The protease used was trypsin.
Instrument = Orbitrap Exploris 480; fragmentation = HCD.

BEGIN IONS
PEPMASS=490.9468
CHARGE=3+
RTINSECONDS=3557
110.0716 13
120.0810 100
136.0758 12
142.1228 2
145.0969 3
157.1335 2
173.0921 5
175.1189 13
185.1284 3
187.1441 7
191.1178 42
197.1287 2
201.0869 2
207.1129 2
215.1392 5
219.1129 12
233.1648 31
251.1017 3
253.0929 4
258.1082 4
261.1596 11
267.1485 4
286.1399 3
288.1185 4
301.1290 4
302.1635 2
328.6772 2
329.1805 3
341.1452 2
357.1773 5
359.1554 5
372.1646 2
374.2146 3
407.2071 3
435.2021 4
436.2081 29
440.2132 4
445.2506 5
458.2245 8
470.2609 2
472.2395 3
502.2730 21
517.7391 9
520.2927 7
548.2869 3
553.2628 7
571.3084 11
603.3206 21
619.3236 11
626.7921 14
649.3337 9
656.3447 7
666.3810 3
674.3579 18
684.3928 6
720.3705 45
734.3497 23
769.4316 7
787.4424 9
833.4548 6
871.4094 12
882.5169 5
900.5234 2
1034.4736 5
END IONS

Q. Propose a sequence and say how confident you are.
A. {"ITADAVILATGAQAR": "very strong"}

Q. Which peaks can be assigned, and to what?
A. y(1) 175.1189 | y(3) 374.2146 | y(4) 445.2506 | y(5) 502.2730 | y(6) 603.3206 | y(6)^2+ 302.1635 | y(7) 674.3579 | y(8) 787.4424 | y(9) 900.5234 | b(2) 215.1392 | b(5) 472.2395 | b(6) 571.3084 | b(7) 684.3928 | y(7)-18 656.3447 | y(7)-18^2+ 328.6772 | y(8)-18 769.4316 | y(9)-18 882.5169 | b(2)-18 197.1287 | b(7)-18 666.3810 | a(2) 187.1441 | int(ADA) 258.1082 | int(DAV) 286.1399 | int(TAD) 288.1185 | int(ADAV) 357.1773 | int(TADA) 359.1554
Likely interfering peptide: AFFAYHDALMER, charge 3, m/z 490.90; its peaks: b(2) 219.1129 | y(3) 435.2021 | y(4) 548.2869 | y(5) 619.3236 | y(6) 734.3497 | y(7) 871.4094 | y(8) 1034.4736